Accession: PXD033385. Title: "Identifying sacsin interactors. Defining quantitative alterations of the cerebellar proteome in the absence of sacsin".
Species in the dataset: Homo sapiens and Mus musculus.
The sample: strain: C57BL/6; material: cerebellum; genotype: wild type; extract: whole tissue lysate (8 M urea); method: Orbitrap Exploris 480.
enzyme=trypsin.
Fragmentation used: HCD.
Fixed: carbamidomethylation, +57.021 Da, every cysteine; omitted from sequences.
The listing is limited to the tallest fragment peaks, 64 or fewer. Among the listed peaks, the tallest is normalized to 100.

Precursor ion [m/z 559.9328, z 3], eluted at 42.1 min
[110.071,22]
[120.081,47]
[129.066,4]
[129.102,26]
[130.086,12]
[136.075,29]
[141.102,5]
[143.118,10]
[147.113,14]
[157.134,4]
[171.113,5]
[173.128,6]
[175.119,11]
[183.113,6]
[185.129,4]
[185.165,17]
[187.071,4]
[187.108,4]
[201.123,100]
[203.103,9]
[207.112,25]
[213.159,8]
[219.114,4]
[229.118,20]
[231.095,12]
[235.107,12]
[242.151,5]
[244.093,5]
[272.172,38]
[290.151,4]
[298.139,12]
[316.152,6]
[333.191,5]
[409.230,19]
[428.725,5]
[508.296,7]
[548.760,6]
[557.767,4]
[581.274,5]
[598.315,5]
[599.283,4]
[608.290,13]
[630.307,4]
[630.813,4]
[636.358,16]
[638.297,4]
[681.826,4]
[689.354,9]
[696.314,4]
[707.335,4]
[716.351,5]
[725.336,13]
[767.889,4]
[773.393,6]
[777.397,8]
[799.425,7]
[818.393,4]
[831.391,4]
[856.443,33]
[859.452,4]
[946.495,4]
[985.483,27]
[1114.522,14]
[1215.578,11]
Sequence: DLSFTEEGYQVHPR [almost certain]
Modified residues: none
Formula: C74H108N20O25
Theoretical neutral mass: 1676.7794 Da
Explained intensity: 70%
Cleavages seen: 12 of 13
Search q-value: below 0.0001
Order taken from the database: D1-L2
Fragment matches:
[110.071,22] = imm. H
[120.081,47] = imm. F
[129.066,4] = ?
[129.102,26] = ?
[130.086,12] = ?
[136.075,29] = imm. Y
[141.102,5] = ?
[143.118,10] = ?
[147.113,14] = ?
[157.134,4] = ?
[171.113,5] = ?
[173.128,6] = ?
[175.119,11] = y1
[183.113,6] = ?
[185.129,4] = ?
[185.165,17] = ?
[187.071,4] = int(EG)
[187.108,4] = ?
[201.123,100] = a2
[203.103,9] = int(TE-CO)
[207.112,25] = int(SF-CO)
[213.159,8] = ?
[219.114,4] = ?
[229.118,20] = b2
[231.095,12] = int(TE)
[235.107,12] = int(SF)
[242.151,5] = ?
[244.093,5] = ?
[272.172,38] = y2
[290.151,4] = ?
[298.139,12] = b3-H2O
[316.152,6] = b3
[333.191,5] = ?
[409.230,19] = y3
[428.725,5] = y7(2+)
[508.296,7] = y4
[548.760,6] = y9-H2O(2+)
[557.767,4] = y9(2+)
[581.274,5] = ?
[598.315,5] = ?
[599.283,4] = y10-H2O(2+)
[608.290,13] = y10(2+)
[630.307,4] = ?
[630.813,4] = ?
[636.358,16] = y5
[638.297,4] = ?
[681.826,4] = y11(2+)
[689.354,9] = ?
[696.314,4] = ?
[707.335,4] = ?
[716.351,5] = ?
[725.336,13] = y12(2+)
[767.889,4] = ?
[773.393,6] = ?
[777.397,8] = ?
[799.425,7] = y6
[818.393,4] = ?
[831.391,4] = ?
[856.443,33] = y7
[859.452,4] = ?
[946.495,4] = ?
[985.483,27] = y8
[1114.522,14] = y9
[1215.578,11] = y10